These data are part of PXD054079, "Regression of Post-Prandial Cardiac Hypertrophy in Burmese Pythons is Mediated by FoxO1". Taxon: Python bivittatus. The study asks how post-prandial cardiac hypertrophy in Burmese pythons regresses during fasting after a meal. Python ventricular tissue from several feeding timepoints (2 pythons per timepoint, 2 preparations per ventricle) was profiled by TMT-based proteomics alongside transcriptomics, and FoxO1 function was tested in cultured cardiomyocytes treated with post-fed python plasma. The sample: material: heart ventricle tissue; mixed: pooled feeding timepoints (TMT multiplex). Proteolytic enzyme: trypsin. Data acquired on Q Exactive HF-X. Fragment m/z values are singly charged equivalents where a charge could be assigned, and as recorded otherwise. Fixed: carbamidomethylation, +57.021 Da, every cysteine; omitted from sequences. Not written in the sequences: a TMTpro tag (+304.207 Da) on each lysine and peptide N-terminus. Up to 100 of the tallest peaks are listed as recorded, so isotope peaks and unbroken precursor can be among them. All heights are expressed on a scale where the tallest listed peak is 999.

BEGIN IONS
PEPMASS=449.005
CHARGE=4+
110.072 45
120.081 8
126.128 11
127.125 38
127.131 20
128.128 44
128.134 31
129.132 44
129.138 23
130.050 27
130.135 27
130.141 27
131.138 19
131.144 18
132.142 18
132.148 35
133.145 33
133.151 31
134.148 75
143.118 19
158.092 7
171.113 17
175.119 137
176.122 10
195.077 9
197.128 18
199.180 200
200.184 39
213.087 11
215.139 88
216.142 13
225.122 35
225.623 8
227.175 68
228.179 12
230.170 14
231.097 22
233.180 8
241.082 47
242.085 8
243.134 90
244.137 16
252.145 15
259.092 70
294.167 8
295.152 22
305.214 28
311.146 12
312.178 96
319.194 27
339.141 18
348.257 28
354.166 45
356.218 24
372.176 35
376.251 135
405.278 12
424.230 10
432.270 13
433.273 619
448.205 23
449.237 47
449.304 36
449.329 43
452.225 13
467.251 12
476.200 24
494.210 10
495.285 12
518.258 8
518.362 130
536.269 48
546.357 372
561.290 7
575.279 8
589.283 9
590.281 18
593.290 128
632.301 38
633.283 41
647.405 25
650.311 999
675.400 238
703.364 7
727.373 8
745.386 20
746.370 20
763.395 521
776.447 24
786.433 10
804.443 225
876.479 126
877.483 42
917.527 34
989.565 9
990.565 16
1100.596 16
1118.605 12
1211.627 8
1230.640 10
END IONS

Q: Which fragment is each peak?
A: y1 +R 175.119, y2 +H 312.178, y3^2 +H 225.122, y4 +S 536.269, y5 +G 593.290, y6 +G 650.311, y7 +I 763.395, y8 +L 876.479, y9 +L 989.565, y9^2 495.285, y10 +E 1118.605, b1 +A 376.251, b2 +G 433.273, b3 +L 546.357, b4 +E 675.400, b5 +E 804.443, b6 +L 917.527, y1-17 158.092, y2-18 294.167, y2-17 295.152, y4-18 518.258, y5-18 575.279, y6-18 632.301, y6-17 633.283, y7-18 745.386, y7-17 746.370, y10-18 1100.596, b5-18 786.433, a1 348.257, a2 405.278, a3 518.362, a4 647.405, a5 776.447, GL-28 internal 143.118, GL internal 171.113, LL-28 internal 199.180, LE-28 internal 215.139, LL internal 227.175, EE-28 internal 231.097, EE-18 internal 241.082, LE internal 243.134, EE internal 259.092, GGSH internal 339.141, LEE-18 internal 354.166, ELL internal 356.218, LEE internal 372.176, imm(H) 110.072, cleaved tag 305.214, tag reporter 126.128, tag reporter 127.125, tag reporter 127.131, tag reporter 128.128, tag reporter 128.134, tag reporter 129.132, tag reporter 129.138, tag reporter 130.135, tag reporter 130.141, tag reporter 131.138, tag reporter 131.144, tag reporter 132.142, tag reporter 132.148, tag reporter 133.145, tag reporter 133.151, tag reporter 134.148, y1+i 176.122, LL-28 internal+i 200.184, LE-28 internal+i 216.142, y3^2+i 225.623, LL internal+i 228.179, EE-18 internal+i 242.085, LE internal+i 244.137, y8+i 877.483

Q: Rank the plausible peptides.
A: AGLEELLIGGSHHR
Confidence: 99%

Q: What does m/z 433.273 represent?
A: m/z 433.273 is assigned as b2, that is, the first 2 residues (AG), charge 1+.

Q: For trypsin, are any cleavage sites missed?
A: Missed sites: 0.

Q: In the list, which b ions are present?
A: b1, b2, b3, b4, b5 and b6.

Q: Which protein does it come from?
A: Collagen alpha-1(VI) chain (COL6A1, A0A9F2R3C1), residues 140 to 153.